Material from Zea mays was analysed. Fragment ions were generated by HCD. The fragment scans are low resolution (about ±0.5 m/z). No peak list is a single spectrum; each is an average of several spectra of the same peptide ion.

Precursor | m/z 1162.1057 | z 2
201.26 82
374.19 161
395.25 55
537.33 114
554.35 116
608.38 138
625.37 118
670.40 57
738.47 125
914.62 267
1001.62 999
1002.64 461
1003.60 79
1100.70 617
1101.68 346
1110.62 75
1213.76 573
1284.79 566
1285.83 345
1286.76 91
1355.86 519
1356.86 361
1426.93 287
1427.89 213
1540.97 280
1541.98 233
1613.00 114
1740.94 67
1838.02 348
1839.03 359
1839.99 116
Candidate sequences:
1. AWDLPEANAAALVSSQPASGIVR (90%)
Calculated monoisotopic mass: 2322.1968 Da
Share of listed intensity explained: 84%
Bond coverage: 10 of 22
Residues the ladder does not order: A1-L4, E6-A7, S15-R23
Fragment matches:
- 914.62: y9
- 1001.62: y10
- 1002.64: y10 13C
- 1100.70: y11
- 1101.68: y11 13C
- 1110.62: b11
- 1213.76: y12
- 1284.79: y13
- 1285.83: y13 13C
- 1355.86: y14
- 1356.86: y14 13C
- 1426.93: y15
- 1427.89: y15 13C
- 1540.97: y16
- 1541.98: y16 13C
- 1740.94: y18
- 1838.02: y19
- 1839.03: y19 13C